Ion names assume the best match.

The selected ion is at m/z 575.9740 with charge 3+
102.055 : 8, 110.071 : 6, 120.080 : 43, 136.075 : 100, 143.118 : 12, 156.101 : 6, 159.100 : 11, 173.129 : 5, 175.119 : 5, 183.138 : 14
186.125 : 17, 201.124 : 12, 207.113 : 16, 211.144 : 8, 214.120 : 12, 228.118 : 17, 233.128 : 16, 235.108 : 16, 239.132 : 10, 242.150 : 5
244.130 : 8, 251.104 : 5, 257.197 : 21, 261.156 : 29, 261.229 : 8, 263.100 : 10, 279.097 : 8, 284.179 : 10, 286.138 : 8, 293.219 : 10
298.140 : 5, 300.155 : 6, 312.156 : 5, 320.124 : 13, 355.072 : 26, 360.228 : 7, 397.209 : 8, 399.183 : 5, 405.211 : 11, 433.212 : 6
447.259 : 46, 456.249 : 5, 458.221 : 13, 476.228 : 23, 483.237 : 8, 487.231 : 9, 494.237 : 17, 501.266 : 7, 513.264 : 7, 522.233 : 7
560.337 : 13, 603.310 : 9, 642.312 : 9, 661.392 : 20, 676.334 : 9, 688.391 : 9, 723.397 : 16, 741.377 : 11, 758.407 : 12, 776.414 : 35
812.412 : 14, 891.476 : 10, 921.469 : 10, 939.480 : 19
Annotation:
261.156 y2 +NK
360.228 y3 +V
447.259 y4 +S
560.337 y5 +I
661.392 y6 +T
776.414 y7 +D
939.480 y8 +Y
263.100 b2 +FD
320.124 b3 +G
433.212 b4 +I
603.310 b6 +LG
244.130 y2-NH3
758.407 y7-H2O
921.469 y8-H2O
723.397 y14-H2O²⁺
235.108 a2
405.211 a4
173.129 int(IS-CO)
186.125 int(VN-CO)
201.124 int(IS)
214.120 int(VN)
242.150 int(GLA)
251.104 int(YD-CO)
279.097 int(YD)
286.138 int(DGI)
120.080 imm. F
136.075 imm. Y
Proposed sequence: FDGILGLAYDTISVNK
Assignment confidence: 0.99
Mods: none
Precursor mass error: +1.0 ppm
Backbone bonds with an ion: 11 of 15
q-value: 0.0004
Measured neutral mass: 1724.900 Da

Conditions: The proteins had been digested by trypsin.